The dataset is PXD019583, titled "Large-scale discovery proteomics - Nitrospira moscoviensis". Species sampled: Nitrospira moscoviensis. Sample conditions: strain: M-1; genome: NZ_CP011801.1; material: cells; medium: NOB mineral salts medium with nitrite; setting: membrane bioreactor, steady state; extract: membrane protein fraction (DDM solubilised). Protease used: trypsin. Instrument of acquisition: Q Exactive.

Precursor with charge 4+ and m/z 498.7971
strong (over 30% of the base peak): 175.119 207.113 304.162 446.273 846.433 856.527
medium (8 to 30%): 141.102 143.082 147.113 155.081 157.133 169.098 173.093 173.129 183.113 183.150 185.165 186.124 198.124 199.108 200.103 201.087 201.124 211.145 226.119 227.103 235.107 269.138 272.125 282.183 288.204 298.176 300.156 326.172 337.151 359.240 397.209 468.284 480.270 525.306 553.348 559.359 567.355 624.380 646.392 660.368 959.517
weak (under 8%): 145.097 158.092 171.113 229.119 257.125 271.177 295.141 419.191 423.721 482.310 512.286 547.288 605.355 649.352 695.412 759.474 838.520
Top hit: [+57.0215]-KLPEVAGAQGKPLSISALR - 75% / K[+57.0215]LPEVAGAQGKPLSISALR - 10%
The peaks do not settle the modification site.
Protein: Uncharacterized protein (NITMOv2_4475, A0A0K2GIZ3); Residues: 141-159; Species: Nitrospira moscoviensis; Measured neutral mass: 1991.159 Da
Peak annotations under the best match:
  175.119 y1 +R
  288.204 y2 +L
  359.240 y3 +A
  446.273 y4 +S
  559.359 y5 +I
  646.392 y6 +S
  759.474 y7 +L
  856.527 y8 +P
  186.124 b1 +[+57.0215]-K
  525.306 b4 +LPE
  624.380 b5 +V
  695.412 b6 +A
  158.092 y1-NH3
  271.177 y2-NH3
  838.520 y8-H2O
  282.183 b2-NH3
  141.102 b2-H2O²⁺
  200.103 internal-AGA
  257.125 internal-GAQ
  298.176 internal-PLS
  300.156 internal-EVA
  326.172 internal-PEV
  397.209 internal-PEVA